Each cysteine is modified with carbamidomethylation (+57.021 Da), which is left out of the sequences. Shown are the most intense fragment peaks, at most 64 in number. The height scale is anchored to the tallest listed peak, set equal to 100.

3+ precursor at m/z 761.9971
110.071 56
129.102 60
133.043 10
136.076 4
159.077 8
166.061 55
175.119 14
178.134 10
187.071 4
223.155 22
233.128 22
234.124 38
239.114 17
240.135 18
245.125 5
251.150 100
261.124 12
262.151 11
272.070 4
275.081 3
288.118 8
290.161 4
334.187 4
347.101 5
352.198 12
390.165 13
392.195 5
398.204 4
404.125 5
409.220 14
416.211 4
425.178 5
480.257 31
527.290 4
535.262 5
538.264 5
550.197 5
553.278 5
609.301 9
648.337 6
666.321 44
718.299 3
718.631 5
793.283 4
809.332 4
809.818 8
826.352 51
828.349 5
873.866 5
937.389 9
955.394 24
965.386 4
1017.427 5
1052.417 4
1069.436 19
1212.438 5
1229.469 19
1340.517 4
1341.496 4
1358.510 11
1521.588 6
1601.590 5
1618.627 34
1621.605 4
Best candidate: IHTGEKPYECNECGEAFSR
Est. probability: 99%
Formula: C95H142N28O34S2; Calculated mass: 2282.9685 Da; Precursor error: +0.4 ppm; Observed mass: 2282.969 Da
Marked peaks:
mz,ion
175.119,y1
262.151,y2
480.257,y4
609.301,y5
666.321,y6
826.352,y7
955.394,y8
1069.436,y9
1229.469,y10
1358.510,y11
1521.588,y12
1618.627,y13
809.818,y13^2+
873.866,y14^2+
1017.427,y17^2+
251.150,b2
352.198,b3
409.220,b4
538.264,b5
245.125,y2-17
392.195,y3-17
809.332,y7-17
937.389,y8-18
1052.417,y9-17
1212.438,y10-17
1341.496,y11-17
1601.590,y13-17
334.187,b3-18
223.155,a2
159.077,internal-TG
187.071,internal-GE
233.128,internal-PY-28
239.114,internal-HT
261.124,internal-PY
275.081,internal-CN
288.118,internal-TGE
347.101,internal-ECG
390.165,internal-PYE
404.125,internal-ECN
416.211,internal-TGEK
425.178,internal-HTGE
550.197,internal-PYEC
793.283,internal-PYECNE
110.071,imm(H)
133.043,imm(C(cam))
136.076,imm(Y)

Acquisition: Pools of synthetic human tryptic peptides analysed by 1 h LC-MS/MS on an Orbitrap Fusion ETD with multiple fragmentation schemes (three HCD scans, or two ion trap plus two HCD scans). Recorded for this sample: run type: standard. The data were collected using HCD fragmentation. Material: synthetic peptides.